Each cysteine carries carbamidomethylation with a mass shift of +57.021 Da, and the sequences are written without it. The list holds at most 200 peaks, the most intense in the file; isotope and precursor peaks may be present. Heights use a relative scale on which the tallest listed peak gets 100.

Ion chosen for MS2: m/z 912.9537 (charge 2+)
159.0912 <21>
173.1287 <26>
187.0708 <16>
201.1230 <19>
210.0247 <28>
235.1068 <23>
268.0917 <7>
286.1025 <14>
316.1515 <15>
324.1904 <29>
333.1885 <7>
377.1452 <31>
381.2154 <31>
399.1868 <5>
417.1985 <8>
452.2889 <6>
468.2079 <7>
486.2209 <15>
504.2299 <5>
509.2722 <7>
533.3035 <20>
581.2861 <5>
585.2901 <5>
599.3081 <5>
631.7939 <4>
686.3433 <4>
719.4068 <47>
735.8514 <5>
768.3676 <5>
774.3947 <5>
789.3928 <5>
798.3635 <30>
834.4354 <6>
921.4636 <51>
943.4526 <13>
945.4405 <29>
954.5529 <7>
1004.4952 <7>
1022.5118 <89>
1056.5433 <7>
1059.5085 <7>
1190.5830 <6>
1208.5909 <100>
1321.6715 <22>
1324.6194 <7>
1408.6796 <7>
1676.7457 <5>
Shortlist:
#1 SLDTSLWTSDSVSLSAR, 0.99
Molecular formula: C77H125N21O30
Calculated monoisotopic mass: 1823.8901 Da
Precursor mass error: +1.5 ppm
Share of listed intensity explained: 58%
Cleavages seen: 11 of 16
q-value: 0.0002
Neutral mass: 1823.893 Da
Stretches of unproven order: S1-L2, S11-V12, S13-L14, S15-R17
Peak assignments:
| m/z | ion |
|---|---|
| 159.0912 | Imm-W |
| 173.1287 | a2 |
| 201.1230 | b2 |
| 316.1515 | b3 |
| 333.1885 | y3 |
| 399.1868 | b4-H2O |
| 417.1985 | b4 |
| 486.2209 | b5-H2O |
| 504.2299 | b5 |
| 533.3035 | y5 |
| 599.3081 | b6-H2O |
| 719.4068 | y7 |
| 834.4354 | y8 |
| 921.4636 | y9 |
| 1004.4952 | y10-H2O |
| 1022.5118 | y10 |
| 1190.5830 | y11-H2O |
| 1208.5909 | y11 |
| 1321.6715 | y12 |

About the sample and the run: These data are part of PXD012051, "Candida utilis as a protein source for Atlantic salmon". Taxonomy: Salmo salar. Experimental condition: material: blood plasma. Digestion was done with trypsin. The spectra were recorded on Q Exactive.